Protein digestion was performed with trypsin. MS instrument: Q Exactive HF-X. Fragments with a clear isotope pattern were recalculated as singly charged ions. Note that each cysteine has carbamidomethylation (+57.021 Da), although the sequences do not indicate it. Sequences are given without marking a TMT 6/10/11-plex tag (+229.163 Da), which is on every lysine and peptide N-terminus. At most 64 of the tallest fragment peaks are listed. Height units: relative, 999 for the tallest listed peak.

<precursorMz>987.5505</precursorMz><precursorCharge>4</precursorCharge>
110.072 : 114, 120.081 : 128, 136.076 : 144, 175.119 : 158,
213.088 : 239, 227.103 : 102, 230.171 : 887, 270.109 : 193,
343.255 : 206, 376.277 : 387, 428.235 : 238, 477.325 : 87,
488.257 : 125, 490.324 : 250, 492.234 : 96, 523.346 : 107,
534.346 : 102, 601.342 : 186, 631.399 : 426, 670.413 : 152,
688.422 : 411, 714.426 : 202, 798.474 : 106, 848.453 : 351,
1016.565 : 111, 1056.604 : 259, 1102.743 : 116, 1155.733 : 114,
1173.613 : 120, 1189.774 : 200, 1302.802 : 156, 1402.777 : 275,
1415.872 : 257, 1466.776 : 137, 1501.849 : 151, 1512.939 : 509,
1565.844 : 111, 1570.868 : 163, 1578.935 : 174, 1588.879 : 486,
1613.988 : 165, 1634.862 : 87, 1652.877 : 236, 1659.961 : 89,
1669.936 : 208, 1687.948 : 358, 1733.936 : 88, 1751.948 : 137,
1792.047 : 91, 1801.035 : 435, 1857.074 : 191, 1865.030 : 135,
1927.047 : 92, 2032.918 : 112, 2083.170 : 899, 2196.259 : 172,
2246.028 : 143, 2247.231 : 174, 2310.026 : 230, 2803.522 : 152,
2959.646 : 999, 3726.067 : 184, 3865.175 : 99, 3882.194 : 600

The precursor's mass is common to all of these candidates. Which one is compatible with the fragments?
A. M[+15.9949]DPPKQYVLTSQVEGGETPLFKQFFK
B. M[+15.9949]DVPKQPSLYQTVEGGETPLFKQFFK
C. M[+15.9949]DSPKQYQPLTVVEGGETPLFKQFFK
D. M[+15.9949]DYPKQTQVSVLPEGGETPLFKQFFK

Chosen: D (M[+15.9949]DYPKQTQVSVLPEGGETPLFKQFFK). Ion matches (b and y): 11 for A, 11 for B, 11 for C and 17 for D.

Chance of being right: 99%
Assigned peaks:
m/z 120.081: imm. F
m/z 136.076: imm. Y
m/z 230.171: whole tag
m/z 376.277: y1
m/z 428.235: b2-64
m/z 492.234: b2
m/z 523.346: y2
m/z 670.413: y3
m/z 798.474: y4
m/z 1155.733: y5
m/z 1302.802: y6
m/z 1402.777: b8-64
m/z 1466.776: b8
m/z 1501.849: b9-64
m/z 1512.939: y8
m/z 1565.844: b9
m/z 1588.879: b10-64
m/z 1613.988: y9
m/z 1634.862: b10-18
m/z 1652.877: b10
m/z 1687.948: b11-64
m/z 1733.936: b11-18
m/z 1751.948: b11
m/z 1801.035: b12-64
m/z 1857.074: y12
m/z 1865.030: b12
m/z 2083.170: y14
m/z 2196.259: y15